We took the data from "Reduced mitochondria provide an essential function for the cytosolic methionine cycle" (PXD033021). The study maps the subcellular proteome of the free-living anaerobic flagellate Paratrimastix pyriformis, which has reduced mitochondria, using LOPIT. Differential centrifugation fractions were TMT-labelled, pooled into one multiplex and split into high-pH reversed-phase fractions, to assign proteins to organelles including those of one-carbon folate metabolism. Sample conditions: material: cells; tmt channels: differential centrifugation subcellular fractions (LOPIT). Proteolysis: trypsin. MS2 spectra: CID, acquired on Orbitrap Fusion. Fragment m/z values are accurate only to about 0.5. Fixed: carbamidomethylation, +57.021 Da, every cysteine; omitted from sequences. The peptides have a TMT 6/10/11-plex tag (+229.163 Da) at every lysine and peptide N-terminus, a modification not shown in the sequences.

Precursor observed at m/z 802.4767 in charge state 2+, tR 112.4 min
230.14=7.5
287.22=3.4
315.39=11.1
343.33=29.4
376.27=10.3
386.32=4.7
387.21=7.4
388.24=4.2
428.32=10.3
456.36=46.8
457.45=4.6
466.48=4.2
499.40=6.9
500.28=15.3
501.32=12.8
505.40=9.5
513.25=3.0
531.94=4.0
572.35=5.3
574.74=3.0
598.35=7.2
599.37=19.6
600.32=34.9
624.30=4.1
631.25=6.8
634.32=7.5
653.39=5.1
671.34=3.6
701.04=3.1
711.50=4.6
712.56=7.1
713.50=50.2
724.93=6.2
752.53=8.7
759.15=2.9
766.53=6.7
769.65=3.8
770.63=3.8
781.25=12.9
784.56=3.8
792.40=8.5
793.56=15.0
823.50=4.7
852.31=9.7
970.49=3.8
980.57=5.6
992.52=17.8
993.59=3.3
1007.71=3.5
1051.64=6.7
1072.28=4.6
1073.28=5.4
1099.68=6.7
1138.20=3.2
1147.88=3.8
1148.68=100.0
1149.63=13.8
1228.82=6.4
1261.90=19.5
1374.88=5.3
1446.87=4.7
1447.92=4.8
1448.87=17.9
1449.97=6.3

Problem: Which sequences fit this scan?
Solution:
- LLPAQAFEEK (0.99)

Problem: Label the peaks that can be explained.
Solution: 376.27 = y1, 505.40 = y2, 634.32 = y3, 852.31 = y5, 980.57 = y6, 1051.64 = y7, 1148.68 = y8, 1261.90 = y9, 343.33 = b1, 456.36 = b2, 752.53 = b5, 823.50 = b6, 970.49 = b7, 1099.68 = b8, 1228.82 = b9, 315.39 = a1, 428.32 = a2, 793.56 = parent-H2O²⁺, 457.45 = b2 isotope, 1149.63 = y8 isotope